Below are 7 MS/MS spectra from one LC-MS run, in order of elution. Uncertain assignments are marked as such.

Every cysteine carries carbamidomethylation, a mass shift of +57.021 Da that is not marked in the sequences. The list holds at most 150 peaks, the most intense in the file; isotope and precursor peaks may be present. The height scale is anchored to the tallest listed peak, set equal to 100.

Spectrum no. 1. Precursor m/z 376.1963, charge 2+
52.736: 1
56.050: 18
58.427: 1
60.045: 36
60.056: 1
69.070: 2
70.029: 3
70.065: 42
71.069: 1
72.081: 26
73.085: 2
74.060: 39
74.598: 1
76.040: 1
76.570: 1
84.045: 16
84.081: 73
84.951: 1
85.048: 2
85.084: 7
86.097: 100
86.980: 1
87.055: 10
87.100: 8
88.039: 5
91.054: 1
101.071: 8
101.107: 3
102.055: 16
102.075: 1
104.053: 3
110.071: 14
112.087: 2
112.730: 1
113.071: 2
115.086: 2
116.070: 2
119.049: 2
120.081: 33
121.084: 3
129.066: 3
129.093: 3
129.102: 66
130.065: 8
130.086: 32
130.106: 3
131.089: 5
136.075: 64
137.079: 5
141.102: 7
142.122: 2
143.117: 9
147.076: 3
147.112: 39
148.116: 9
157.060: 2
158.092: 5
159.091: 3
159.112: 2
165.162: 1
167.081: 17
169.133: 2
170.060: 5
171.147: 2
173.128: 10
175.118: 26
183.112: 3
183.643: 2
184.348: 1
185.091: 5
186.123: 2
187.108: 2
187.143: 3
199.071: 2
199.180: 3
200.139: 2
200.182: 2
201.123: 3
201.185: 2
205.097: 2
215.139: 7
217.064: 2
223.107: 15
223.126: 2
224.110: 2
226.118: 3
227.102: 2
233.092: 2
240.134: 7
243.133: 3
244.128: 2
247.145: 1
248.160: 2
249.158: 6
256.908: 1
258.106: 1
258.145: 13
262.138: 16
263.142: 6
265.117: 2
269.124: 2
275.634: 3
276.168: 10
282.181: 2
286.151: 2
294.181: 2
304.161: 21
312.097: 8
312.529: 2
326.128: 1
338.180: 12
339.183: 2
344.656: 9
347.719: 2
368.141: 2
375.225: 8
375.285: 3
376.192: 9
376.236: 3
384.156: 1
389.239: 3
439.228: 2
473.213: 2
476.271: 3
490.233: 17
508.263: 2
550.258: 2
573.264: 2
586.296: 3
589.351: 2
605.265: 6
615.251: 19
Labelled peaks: none made
First choice: no confident match
Precursor neutral mass: 750.378 Da

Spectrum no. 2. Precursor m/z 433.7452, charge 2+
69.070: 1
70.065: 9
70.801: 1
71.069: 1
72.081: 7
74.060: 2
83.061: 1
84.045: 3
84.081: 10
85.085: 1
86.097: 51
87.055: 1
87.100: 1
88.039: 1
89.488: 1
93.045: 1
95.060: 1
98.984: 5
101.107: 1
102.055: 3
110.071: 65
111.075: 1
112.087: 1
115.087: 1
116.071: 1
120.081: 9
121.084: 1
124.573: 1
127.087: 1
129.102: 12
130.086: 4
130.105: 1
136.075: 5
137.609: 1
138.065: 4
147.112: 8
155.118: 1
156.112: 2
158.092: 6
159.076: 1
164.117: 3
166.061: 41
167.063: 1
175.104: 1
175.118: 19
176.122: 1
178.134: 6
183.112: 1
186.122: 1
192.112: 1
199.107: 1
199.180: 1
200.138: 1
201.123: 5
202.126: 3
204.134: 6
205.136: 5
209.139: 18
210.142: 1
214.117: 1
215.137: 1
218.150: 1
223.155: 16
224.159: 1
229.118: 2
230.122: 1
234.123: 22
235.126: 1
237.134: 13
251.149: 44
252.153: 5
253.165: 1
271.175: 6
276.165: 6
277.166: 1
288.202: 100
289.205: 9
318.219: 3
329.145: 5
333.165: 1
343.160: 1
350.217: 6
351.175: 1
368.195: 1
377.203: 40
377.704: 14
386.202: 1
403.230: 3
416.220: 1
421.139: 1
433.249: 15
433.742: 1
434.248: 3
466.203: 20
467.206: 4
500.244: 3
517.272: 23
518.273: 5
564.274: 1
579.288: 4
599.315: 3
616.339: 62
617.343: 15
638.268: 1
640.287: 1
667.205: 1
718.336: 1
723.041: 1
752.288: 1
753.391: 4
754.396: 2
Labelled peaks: y1 +R 175.118 | y2 +L 288.202 | y3 +D 403.230 | y4 +N 517.272 | y5 +V 616.339 | y6 +H 753.391 | y6(2+) 377.203 | b2 +IH 251.149 | b3 +V 350.217 | b5 +ND 579.288 | y1-NH3 158.092 | y2-NH3 271.175 | y3-NH3 386.202 | y4-NH3 500.244 | y5-NH3 599.315 | y6-H2O(2+) 368.195 | a2 223.155 | p(2+) 433.742 | VN-CO internal 186.122 | DL-CO internal 201.123 | HV-CO internal 209.139 | VN internal 214.117 | DL internal 229.118 | HV internal 237.134 | VND internal 329.145 | NDL internal 343.160 | HVN internal 351.175 | HVND internal 466.203 | immonium V 72.081 | immonium L/I 86.097 | immonium N 87.055 | immonium D 88.039 | immonium H 110.071 | immonium R-NH3 112.087 | immonium L/I iso1 87.100 | immonium H iso1 111.075 | y1 iso1 176.122 | HV-CO internal iso1 210.142 | a2 iso1 224.159 | DL internal iso1 230.122 | b2 iso1 252.153 | y2 iso1 289.205 | y6(2+) iso1 377.704 | HVND internal iso1 467.206 | y4 iso1 518.273 | y5 iso1 617.343 | y6 iso1 754.396
First choice: IHVNDLR
Assignment confidence: good, 90%
PTMs: none
Chemical formula: C37H63N13O11
Theoretical neutral mass: 865.4770 Da
Mass error: -1.3 ppm
Precursor neutral mass: 865.476 Da
Residues whose order the peaks leave open: none

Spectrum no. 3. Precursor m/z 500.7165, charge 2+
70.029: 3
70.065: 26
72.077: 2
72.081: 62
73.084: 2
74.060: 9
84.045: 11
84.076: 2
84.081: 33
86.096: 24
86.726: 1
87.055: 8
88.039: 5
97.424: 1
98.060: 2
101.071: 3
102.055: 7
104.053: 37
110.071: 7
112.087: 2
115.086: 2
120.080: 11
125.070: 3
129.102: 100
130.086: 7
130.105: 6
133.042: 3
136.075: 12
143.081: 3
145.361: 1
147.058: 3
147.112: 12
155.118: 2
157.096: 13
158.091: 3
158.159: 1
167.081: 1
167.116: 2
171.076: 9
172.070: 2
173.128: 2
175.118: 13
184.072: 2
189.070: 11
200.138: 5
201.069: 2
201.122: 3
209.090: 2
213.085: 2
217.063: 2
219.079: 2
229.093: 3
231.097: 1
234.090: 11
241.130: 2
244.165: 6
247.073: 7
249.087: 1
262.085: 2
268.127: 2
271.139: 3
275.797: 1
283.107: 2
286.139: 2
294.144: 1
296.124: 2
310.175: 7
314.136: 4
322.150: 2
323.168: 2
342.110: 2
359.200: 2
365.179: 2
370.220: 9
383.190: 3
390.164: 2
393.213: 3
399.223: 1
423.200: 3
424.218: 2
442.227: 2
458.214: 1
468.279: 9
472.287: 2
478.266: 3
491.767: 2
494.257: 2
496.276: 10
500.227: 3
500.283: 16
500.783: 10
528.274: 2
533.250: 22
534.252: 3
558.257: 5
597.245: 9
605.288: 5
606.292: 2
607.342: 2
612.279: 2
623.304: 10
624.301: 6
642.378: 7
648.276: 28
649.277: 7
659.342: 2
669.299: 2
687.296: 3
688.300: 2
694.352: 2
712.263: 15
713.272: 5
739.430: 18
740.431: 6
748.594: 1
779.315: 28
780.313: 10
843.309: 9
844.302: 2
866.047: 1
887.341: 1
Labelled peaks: none made
First choice: unknown
Precursor neutral mass: 999.418 Da

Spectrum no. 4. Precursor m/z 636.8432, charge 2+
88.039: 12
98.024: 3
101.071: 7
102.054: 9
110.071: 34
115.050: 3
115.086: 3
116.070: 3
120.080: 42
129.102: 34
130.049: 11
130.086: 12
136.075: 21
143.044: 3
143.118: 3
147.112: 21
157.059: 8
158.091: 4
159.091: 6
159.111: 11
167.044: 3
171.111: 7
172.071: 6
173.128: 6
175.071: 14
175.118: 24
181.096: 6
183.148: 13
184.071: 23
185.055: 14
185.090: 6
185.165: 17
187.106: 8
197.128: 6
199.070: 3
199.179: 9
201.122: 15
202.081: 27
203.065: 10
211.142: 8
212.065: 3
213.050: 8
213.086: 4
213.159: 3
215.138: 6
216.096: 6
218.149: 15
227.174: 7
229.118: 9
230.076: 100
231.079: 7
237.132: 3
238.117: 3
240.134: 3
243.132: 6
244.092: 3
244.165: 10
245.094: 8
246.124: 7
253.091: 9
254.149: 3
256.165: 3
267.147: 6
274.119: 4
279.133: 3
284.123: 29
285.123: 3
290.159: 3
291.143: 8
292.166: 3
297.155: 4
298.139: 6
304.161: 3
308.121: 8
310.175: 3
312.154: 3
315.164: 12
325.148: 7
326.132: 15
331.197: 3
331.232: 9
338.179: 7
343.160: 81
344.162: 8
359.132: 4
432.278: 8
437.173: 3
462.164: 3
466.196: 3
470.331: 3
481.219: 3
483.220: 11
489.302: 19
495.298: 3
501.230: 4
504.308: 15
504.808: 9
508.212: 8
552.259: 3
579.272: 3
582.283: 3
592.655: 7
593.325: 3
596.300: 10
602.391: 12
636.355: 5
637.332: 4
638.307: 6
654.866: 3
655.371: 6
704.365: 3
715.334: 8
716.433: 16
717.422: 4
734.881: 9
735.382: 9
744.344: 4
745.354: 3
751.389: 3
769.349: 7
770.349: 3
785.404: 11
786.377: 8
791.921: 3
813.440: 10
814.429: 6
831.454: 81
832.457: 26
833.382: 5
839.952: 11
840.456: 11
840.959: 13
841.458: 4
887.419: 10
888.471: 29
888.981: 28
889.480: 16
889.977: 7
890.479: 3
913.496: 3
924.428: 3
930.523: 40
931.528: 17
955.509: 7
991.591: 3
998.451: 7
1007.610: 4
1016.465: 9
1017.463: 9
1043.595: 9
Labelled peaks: y1 +K 147.112 | y8 930.523 | b2 +ND 230.076 | b3 +L 343.160 | b7 785.404 | y1-H2O 129.102 | y1-NH3 130.086 | y8-NH3 913.496 | b2-H2O 212.065 | b2-NH3 213.050 | b3-H2O 325.148 | b3-NH3 326.132 | a2 202.081 | a3 315.164 | immonium D 88.039 | b2 iso1 231.079 | b3 iso1 344.162 | y8 iso1 931.528
First choice: NDLIDTINNLK
Assignment confidence: tentative, 45%
Precursor neutral mass: 1271.672 Da

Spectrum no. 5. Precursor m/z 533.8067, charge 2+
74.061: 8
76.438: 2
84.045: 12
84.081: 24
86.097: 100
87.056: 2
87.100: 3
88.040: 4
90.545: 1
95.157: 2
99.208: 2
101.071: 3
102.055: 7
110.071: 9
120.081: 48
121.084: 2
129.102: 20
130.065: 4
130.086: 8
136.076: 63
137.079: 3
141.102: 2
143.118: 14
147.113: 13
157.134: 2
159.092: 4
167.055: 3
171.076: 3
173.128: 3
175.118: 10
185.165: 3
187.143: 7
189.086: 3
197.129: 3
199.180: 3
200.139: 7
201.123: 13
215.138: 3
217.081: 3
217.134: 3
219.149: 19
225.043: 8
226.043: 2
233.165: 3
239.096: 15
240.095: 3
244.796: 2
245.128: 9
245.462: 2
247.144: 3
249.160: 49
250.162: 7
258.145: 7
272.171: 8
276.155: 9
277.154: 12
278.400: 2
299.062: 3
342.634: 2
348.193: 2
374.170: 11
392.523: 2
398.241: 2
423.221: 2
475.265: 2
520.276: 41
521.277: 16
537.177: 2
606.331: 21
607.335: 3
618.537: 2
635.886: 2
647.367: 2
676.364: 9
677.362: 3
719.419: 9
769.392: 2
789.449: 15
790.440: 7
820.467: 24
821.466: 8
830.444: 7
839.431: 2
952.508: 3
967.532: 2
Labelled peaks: y1 +K 147.113 | y2 +E 276.155 | y3 +F 423.221 | y4 +P 520.276 | y6 +GV 676.364 | y7 +L 789.449 | y8 +Y 952.508 | b2 +LY 277.154 | b7 790.440 | y1-H2O 129.102 | y1-NH3 130.086 | y2-H2O 258.145 | a2 249.160 | VP internal 197.129 | PF-CO internal 217.134 | PF internal 245.128 | PFE internal 374.170 | immonium E-H2O 84.045 | immonium K-NH3 84.081 | immonium L/I 86.097 | immonium E 102.055 | immonium F 120.081 | immonium Y 136.076 | immonium L/I iso1 87.100 | immonium F iso1 121.084 | immonium Y iso1 137.079 | a2 iso1 250.162 | y4 iso1 521.277 | y6 iso1 677.362
First choice: LYLGVPFEK picked at isotope +1
Assignment confidence: good, 90%
PTMs: none
Chemical formula: C53H80N10O13
Theoretical neutral mass: 1064.5906 Da
Precursor neutral mass: 1065.599 Da (M+1 peak)
Residues whose order the peaks leave open: G4-V5

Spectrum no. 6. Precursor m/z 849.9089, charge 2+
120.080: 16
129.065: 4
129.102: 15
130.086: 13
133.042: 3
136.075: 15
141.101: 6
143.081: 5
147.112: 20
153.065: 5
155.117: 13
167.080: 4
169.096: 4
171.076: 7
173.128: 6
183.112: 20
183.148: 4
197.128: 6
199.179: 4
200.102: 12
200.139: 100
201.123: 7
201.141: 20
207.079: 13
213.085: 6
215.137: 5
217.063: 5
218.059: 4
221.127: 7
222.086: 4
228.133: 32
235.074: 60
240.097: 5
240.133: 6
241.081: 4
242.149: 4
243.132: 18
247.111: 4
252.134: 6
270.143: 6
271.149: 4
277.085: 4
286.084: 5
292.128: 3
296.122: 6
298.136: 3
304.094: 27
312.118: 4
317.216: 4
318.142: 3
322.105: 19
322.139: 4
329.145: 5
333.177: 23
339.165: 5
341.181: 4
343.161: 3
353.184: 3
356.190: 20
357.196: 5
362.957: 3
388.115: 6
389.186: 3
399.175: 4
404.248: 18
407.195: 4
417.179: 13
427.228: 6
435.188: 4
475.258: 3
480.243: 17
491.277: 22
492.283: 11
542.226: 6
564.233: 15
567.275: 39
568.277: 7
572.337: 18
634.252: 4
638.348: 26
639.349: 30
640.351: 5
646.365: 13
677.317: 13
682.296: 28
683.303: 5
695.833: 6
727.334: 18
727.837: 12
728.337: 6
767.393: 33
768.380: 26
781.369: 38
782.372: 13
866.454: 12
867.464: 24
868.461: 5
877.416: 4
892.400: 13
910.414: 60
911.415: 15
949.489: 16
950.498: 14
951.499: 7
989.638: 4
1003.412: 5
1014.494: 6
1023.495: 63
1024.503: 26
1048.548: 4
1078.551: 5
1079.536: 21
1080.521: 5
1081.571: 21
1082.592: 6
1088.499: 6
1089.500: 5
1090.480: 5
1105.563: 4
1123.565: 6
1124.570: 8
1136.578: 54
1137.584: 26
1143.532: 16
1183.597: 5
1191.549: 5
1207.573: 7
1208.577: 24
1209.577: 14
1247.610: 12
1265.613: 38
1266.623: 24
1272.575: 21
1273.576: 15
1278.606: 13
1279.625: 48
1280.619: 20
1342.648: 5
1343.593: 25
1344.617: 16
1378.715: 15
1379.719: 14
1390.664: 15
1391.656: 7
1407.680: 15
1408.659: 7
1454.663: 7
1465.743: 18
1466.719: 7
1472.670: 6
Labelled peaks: none made
First choice: unidentified
Precursor neutral mass: 1697.803 Da
Seems to contain ions of: NIQAEEM[Oxidation]VEFSSGLK/2 at m/z 849.40, with y1 147.112 | b2 228.133 | y3 317.216 | b3 356.190 | y4 404.248 | b4 427.228 | y6 638.348 | y7 767.393

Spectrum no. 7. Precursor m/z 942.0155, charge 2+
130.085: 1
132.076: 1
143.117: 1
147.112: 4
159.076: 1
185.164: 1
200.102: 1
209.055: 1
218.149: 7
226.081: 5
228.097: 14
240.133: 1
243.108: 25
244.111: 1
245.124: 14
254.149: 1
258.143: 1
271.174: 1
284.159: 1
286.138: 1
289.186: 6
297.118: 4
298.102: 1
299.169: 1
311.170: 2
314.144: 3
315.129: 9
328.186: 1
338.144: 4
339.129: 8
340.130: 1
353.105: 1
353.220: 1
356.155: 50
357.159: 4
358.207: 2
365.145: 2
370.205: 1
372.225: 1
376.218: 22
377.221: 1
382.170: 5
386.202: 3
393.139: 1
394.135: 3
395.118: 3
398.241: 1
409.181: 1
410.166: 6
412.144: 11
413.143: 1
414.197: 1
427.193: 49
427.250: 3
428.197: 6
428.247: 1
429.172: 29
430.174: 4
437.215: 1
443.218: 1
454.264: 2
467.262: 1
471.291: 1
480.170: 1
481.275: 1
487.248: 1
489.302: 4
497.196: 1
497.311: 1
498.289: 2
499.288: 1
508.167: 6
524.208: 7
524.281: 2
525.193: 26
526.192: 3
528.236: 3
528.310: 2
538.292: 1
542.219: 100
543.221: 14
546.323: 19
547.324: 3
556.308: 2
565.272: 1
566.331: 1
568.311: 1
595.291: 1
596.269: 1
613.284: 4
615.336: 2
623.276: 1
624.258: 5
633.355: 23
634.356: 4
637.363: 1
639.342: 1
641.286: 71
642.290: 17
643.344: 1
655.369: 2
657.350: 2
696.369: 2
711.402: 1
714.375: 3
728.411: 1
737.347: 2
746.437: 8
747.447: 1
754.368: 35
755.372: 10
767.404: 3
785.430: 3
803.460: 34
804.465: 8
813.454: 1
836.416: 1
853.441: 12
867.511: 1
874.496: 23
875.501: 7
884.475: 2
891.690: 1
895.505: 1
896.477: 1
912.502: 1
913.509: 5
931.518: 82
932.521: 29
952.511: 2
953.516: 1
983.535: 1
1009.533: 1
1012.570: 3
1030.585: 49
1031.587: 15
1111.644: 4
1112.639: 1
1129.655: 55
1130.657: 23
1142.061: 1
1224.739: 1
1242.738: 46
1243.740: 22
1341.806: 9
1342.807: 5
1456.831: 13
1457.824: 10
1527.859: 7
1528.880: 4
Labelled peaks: none made
First choice: no confident match
Precursor neutral mass: 1882.016 Da

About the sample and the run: The biological source of the sample is Mytilus edulis. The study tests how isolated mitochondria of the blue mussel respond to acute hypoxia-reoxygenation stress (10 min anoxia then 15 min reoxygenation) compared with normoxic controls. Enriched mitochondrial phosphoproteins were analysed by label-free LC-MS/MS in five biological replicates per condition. The sample: material: digestive gland mitochondria; extract: phosphoprotein enrichment; treatment: normoxic control. The peptides result from digestion with trypsin. Source instrument: Q Exactive.